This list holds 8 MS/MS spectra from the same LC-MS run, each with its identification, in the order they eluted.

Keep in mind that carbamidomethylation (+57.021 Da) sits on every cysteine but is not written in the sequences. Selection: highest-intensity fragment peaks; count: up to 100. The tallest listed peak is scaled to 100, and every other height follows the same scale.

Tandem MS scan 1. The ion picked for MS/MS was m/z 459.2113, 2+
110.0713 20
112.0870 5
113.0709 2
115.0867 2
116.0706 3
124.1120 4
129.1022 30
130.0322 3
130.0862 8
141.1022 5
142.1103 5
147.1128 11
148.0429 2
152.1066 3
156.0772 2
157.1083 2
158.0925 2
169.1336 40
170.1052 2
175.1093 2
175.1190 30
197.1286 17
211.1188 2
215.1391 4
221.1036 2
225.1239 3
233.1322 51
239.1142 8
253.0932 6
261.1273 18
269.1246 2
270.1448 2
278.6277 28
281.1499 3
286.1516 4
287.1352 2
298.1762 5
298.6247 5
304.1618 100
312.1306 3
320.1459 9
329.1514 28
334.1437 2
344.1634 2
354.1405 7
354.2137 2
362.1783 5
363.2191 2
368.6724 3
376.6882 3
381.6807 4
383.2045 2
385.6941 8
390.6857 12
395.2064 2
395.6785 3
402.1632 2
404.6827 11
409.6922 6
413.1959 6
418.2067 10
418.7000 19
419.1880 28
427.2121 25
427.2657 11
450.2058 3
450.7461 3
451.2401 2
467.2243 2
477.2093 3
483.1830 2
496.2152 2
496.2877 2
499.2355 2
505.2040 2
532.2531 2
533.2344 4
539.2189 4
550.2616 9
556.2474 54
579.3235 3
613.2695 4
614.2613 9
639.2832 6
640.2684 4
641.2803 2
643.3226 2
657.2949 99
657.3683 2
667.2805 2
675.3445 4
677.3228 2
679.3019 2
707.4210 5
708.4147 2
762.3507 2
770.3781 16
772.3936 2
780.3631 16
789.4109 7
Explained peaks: 110.07 (immonium H) | 112.09 (immonium R-NH3) | 157.11 (y1-H2O) | 158.09 (y1-NH3) | 175.12 (y1) | 197.13 (b2-CH4SO) | 211.12 (internal TH-CO) | 215.14 (internal LT) | 221.10 (internal TH-H2O) | 233.13 (a2) | 239.11 (internal TH) | 253.09 (internal HD) | 261.13 (b2) | 278.63 (y4++) | 286.15 (y2-H2O) | 287.14 (y2-NH3) | 298.18 (b3-CH4SO) | 304.16 (y2) | 320.15 (y5-H2O++) | 329.15 (y5++) | 344.16 (b3-H2O) | 354.14 (internal THD) | 362.18 (b3) | 376.69 (y6-H2O++) | 385.69 (y6++) | 402.16 (y3-NH3) | 419.19 (y3) | 427.21 (precursor-CH4SO++) | 450.21 (precursor-H2O++) | 467.22 (internal LTHD) | 483.18 (internal THDE) | 499.24 (b4) | 539.22 (y4-NH3) | 550.26 (b5-CH4SO) | 556.25 (y4) | 614.26 (b5) | 639.28 (y5-H2O) | 640.27 (y5-NH3) | 657.29 (y5) | 679.30 (b6-CH4SO) | 770.38 (y6)
Matches:
* M(+15.99)LTHDER 0.99
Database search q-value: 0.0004 | Measured neutral mass: 916.408 Da

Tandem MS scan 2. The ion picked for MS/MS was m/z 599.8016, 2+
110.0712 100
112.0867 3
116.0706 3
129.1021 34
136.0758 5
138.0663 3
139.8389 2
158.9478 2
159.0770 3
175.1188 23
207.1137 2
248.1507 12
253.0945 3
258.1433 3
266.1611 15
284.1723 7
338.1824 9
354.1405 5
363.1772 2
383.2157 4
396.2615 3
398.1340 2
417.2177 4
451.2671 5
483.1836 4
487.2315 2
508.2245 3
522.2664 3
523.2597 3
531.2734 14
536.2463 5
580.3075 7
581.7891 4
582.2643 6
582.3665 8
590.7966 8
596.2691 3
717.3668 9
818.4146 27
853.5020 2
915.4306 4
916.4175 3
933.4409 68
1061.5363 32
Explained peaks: 110.07 (immonium H) | 112.09 (immonium R-NH3) | 136.08 (immonium Y) | 175.12 (y1) | 248.15 (b2-H2O) | 266.16 (b2) | 338.18 (y2) | 354.14 (internal DTH) | 363.18 (b3-H2O) | 451.27 (y3) | 483.18 (internal DTHE) | 522.27 (y8-H2O++) | 531.27 (y8++) | 580.31 (y4) | 590.80 (precursor-H2O++) | 717.37 (y5) | 818.41 (y6) | 915.43 (y7-H2O) | 916.42 (y7-NH3) | 933.44 (y7) | 1061.54 (y8)
Matches:
* HKDTHEIYR 0.99
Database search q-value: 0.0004 | Measured neutral mass: 1197.589 Da

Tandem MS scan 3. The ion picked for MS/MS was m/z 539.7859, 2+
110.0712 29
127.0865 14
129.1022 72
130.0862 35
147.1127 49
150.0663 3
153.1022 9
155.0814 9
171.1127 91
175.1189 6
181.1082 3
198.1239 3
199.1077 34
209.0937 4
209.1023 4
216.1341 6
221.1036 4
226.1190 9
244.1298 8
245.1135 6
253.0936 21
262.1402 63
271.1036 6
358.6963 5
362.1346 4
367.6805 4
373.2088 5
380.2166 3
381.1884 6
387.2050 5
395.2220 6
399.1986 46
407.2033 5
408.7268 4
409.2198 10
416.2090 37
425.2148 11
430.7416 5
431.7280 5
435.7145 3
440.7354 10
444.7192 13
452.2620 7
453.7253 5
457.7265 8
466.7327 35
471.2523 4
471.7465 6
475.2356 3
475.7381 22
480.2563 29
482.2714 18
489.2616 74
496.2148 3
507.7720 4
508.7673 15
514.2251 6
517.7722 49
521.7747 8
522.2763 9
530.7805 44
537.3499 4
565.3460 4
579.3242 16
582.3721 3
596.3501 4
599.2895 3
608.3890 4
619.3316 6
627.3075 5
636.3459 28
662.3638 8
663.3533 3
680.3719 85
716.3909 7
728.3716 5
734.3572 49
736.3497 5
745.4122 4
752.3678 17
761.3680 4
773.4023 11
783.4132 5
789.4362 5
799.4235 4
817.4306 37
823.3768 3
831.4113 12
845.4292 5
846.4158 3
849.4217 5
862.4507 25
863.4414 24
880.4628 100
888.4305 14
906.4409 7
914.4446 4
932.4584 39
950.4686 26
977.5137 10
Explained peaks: 110.07 (immonium H) | 129.10 (y1-H2O) | 130.09 (y1-NH3) | 147.11 (y1) | 171.11 (a2) | 199.11 (b2) | 244.13 (y2-H2O) | 245.11 (y2-NH3) | 253.09 (internal DH) | 262.14 (y2) | 381.19 (y3-H2O) | 399.20 (y3) | 409.22 (b7++) | 431.73 (y7-H2O++) | 440.74 (y7++) | 452.26 (b4) | 457.73 (b8-H2O++) | 466.73 (b8++) | 480.26 (y8-H2O++) | 482.27 (internal PRID) | 489.26 (y8++) | 496.21 (y4-H2O) | 514.23 (y4) | 522.28 (internal RIDH) | 530.78 (precursor-H2O++) | 537.35 (a5) | 565.35 (b5) | 579.32 (internal PPRID) | 619.33 (internal PRIDH) | 627.31 (y5) | 662.36 (b6-H2O) | 680.37 (b6) | 734.36 (internal PRIDHD) | 783.41 (y6) | 789.44 (a7) | 799.42 (b7-H2O) | 817.43 (b7) | 862.45 (y7-H2O) | 863.44 (y7-NH3) | 880.46 (y7) | 914.44 (b8-H2O) | 932.46 (b8) | 977.51 (y8)
Matches:
* TPPRIDHDK 0.99
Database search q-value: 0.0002 | Measured neutral mass: 1077.557 Da

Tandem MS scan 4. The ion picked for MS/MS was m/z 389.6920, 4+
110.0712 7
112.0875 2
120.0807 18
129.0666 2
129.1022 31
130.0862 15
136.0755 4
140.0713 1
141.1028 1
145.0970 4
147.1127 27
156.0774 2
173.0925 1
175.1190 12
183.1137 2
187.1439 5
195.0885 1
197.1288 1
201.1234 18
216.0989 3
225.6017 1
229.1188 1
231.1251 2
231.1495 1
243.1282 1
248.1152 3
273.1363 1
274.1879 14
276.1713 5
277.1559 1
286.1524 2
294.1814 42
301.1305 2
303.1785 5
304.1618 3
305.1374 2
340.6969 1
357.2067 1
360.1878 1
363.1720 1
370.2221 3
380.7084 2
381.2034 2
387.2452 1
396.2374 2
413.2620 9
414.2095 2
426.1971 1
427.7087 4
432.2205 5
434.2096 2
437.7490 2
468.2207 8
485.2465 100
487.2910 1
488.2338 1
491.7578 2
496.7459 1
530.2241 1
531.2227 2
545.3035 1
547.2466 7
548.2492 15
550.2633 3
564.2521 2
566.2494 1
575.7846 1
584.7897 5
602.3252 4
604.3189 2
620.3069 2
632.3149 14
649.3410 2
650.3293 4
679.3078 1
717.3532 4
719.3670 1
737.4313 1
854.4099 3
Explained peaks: 110.07 (immonium H) | 112.09 (immonium R-NH3) | 175.12 (y1) | 216.10 (b2) | 286.15 (y2-NH3) | 303.18 (y2) | 414.21 (y3-H2O) | 427.71 (y7++) | 432.22 (y3) | 491.76 (y8++) | 545.30 (y4) | 575.78 (y10-H2O++) | 584.79 (y10++) | 602.33 (y5) | 620.31 (y11++) | 717.35 (y6) | 854.41 (y7)
Matches:
* SQTAADKHDGLEQR 0.90
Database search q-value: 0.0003 | Measured neutral mass: 1554.739 Da

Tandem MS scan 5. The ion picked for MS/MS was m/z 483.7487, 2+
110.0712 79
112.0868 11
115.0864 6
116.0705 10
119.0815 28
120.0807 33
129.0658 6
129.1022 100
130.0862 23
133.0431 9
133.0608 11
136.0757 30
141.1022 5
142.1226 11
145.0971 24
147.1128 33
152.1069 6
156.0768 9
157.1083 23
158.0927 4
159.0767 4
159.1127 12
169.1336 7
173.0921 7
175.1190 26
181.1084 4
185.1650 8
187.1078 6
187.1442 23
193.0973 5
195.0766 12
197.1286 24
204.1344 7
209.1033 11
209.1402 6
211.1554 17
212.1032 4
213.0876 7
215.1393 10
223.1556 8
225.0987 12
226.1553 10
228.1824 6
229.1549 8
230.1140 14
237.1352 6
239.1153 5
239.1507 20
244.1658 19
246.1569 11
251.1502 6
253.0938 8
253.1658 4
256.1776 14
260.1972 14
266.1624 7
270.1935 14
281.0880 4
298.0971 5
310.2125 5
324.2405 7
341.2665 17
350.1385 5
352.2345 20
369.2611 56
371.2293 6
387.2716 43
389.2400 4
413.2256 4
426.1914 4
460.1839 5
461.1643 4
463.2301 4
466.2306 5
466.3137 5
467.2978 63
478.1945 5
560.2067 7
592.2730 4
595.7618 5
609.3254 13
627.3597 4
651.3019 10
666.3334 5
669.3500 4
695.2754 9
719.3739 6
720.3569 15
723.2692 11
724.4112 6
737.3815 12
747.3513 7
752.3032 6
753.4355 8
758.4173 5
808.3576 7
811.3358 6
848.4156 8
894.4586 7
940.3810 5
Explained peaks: 129.10 (y1-H2O) | 130.09 (y1-NH3) | 136.08 (immonium Y) | 147.11 (y1) | 212.10 (b2-H2O) | 213.09 (b2-NH3) | 230.11 (b2) | 260.20 (y2) | 371.23 (y3-H2O) | 389.24 (y3) | 609.33 (y5) | 719.37 (y6-H2O) | 720.36 (y6-NH3) | 737.38 (y6) | 848.42 (y7-NH3)
Matches:
* TQQGYELK 0.90
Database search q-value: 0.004 | Measured neutral mass: 965.483 Da

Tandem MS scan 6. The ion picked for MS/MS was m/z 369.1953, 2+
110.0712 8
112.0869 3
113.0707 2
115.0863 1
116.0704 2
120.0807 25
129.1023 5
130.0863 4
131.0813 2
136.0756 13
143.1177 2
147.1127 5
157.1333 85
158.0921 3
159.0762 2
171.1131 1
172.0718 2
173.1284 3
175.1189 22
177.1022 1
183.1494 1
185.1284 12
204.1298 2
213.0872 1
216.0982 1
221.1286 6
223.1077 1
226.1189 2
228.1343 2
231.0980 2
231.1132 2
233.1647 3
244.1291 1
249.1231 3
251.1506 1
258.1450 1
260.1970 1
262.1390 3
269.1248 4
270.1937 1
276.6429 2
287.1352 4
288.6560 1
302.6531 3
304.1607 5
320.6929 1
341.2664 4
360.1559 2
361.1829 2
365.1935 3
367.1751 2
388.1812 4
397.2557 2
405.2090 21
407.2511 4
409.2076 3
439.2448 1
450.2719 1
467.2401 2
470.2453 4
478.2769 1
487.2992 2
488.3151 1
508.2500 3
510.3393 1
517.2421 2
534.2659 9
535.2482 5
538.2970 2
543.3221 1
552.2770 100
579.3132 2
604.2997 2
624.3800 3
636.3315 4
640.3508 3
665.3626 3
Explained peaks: 120.08 (immonium F) | 129.10 (y1-H2O) | 130.09 (y1-NH3) | 131.08 (a2) | 147.11 (y1) | 159.08 (b2) | 216.10 (b3) | 244.13 (y2-H2O) | 262.14 (y2) | 409.21 (y3) | 579.31 (y5) | 636.33 (y6)
Matches:
* TGGIFDK 0.90
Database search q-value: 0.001 | Measured neutral mass: 736.376 Da

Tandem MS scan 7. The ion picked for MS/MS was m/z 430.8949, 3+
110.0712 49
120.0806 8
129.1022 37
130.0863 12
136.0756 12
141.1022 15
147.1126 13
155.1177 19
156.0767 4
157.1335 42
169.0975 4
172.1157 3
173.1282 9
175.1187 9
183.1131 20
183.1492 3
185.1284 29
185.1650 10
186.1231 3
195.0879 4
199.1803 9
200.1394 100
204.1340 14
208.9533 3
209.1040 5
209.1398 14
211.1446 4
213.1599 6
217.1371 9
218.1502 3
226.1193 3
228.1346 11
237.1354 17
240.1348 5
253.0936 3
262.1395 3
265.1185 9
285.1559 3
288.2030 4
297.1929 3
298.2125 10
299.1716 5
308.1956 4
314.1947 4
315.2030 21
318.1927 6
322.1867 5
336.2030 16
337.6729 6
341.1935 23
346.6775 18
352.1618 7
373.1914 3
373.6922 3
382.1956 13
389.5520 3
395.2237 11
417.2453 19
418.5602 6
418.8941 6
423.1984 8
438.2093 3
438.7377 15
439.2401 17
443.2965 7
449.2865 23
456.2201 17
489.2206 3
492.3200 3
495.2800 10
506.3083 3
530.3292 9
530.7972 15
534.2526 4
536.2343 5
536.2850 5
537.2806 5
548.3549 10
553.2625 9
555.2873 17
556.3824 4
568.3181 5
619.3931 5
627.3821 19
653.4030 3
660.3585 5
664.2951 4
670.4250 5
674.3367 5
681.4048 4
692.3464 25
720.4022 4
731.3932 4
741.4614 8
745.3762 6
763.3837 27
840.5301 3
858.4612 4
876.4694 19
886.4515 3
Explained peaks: 136.08 (immonium Y) | 175.12 (y1) | 240.13 (b2-H2O) | 314.19 (y5++) | 417.25 (y3) | 530.33 (y4) | 536.23 (b4) | 627.38 (y5) | 664.30 (b5)
Matches:
* KEDYQPLIER 0.90
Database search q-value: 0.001 | Measured neutral mass: 1289.663 Da
Probably co-isolated: HVVIVANLKPAK/3 at m/z 430.27, with 147.11 (y1) | 218.15 (y2) | 237.14 (b2) | 315.20 (y3) | 336.20 (b3) | 443.30 (y4) | 449.29 (b4) | 548.35 (b5) | 556.38 (y5) | 619.39 (b6) | 670.43 (y6) | 741.46 (y7) | 840.53 (y8)

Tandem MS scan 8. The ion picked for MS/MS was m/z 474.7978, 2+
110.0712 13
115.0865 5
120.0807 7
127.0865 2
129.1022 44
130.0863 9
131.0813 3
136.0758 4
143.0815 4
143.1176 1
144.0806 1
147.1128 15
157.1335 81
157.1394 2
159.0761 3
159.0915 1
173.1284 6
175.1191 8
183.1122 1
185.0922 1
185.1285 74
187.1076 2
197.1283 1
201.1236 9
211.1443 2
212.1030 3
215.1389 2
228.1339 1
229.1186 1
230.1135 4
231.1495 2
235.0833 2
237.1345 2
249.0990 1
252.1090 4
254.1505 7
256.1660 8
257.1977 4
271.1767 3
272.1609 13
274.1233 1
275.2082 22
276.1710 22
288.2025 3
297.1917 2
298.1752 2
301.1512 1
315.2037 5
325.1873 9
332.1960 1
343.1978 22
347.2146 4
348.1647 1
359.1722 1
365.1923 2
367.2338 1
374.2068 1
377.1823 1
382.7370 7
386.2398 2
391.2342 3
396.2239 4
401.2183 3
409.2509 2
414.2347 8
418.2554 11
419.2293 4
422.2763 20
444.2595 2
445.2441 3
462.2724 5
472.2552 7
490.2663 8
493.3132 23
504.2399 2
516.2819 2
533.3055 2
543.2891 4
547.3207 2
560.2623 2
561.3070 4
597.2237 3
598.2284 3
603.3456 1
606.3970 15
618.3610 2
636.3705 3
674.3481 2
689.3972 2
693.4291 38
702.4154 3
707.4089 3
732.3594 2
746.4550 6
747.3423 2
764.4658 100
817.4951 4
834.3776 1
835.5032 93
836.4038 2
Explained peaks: 115.09 (internal AA-CO) | 120.08 (immonium F) | 129.10 (y1-H2O) | 130.09 (y1-NH3) | 131.08 (internal AS-CO) | 143.08 (internal AA) | 147.11 (y1) | 157.13 (a2) | 159.08 (internal AS) | 173.13 (internal SL-CO) | 183.11 (internal SL-H2O) | 185.13 (b2) | 201.12 (internal SL) | 212.10 (internal AAS-H2O) | 230.11 (internal AAS) | 254.15 (internal ASL-H2O) | 256.17 (b3) | 257.20 (y2-H2O) | 272.16 (internal ASL) | 275.21 (y2) | 276.17 (internal FK) | 315.20 (a4) | 325.19 (b4-H2O) | 332.20 (internal LAF) | 343.20 (b4) | 347.21 (y6++) | 382.74 (y7++) | 409.25 (y8-H2O++) | 418.26 (y8++) | 419.23 (internal SLAF) | 422.28 (y3) | 493.31 (y4) | 606.40 (y5) | 693.43 (y6) | 746.46 (y7-H2O) | 764.47 (y7) | 817.50 (y8-H2O) | 835.50 (y8)
Matches:
* IAASLAFKK 0.99
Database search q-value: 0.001 | Measured neutral mass: 947.581 Da

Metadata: Proteins were subjected to digestion with trypsin. Fragmentation by HCD; spectra measured on Orbitrap Exploris 480.